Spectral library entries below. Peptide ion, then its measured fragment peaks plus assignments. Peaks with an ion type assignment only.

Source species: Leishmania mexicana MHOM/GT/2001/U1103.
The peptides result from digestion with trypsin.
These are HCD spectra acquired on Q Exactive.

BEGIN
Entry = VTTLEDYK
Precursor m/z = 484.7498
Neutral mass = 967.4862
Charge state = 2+
m/z (Th)     rel. int.    ion
183.113      0.277        b2-H2O
201.123      1.000        b2
292.165      0.073        y2-H2O
310.176      0.991        y2
358.162      0.194        LED internal
425.206      0.283        y3
459.209      0.066        TLED internal
536.235      0.203        y4-H2O
554.247      0.228        y4
667.332      0.224        y5
768.372      0.377        y6
869.420      0.232        y7
END
Conf.: very strong, 99%

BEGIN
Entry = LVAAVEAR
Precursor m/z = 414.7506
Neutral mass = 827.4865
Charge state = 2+
m/z (Th)     rel. int.    ion
185.165      0.544        a2
213.160      0.165        b2
229.129      0.043        y2-NH3
242.150      0.067        VAA internal
246.156      0.240        y2
300.155      0.034        AVE internal
357.186      0.016        y3-H2O
358.172      0.029        y3-NH3
371.194      0.040        AAVE internal
375.198      0.051        y3
474.267      0.073        y4
545.306      0.126        y5
599.313      0.030        y6-NH3
616.341      1.000        y6
715.411      0.064        y7
END
Conf.: very strong, 99%